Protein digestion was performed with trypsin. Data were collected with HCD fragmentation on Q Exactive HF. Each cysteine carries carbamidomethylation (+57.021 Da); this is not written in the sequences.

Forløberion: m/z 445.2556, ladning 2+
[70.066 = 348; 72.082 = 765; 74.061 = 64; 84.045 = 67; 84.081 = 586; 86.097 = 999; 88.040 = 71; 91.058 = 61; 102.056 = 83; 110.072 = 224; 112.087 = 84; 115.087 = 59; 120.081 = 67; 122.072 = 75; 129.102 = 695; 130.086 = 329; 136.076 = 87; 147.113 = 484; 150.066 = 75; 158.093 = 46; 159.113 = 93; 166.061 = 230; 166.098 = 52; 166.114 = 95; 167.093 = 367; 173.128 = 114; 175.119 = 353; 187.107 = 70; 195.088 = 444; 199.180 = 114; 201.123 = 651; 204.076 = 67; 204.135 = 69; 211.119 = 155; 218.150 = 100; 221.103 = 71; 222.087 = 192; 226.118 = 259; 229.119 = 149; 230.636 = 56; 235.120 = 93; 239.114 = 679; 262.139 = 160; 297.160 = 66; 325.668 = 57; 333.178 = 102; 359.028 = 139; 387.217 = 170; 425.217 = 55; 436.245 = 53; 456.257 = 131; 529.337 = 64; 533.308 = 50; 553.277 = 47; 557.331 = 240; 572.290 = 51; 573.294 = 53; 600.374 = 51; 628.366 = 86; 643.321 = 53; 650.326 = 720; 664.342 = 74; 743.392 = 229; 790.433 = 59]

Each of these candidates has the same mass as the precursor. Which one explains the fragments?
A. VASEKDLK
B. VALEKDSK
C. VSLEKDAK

C fits best. Matches (b and y ions) = 3 for A, 3 for B and 7 for C.

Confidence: secure, 98%
Ion assignments: imm V (72.082), imm E-H2O (84.045), imm K-NH3 (84.081), imm L/I (86.097), imm D (88.040), imm E (102.056), y(1)-H2O (129.102), y(1)-NH3 (130.086), y(1) (147.113), a(2) (159.113), b(2) (187.107), y(2)-NH3 (201.123), y(2) (218.150), y(3) (333.178), precursor-H2O(2+) (436.245), a(5) (529.337), b(5) (557.331), y(5)-NH3 (573.294), b(7) (743.392), y(7) (790.433)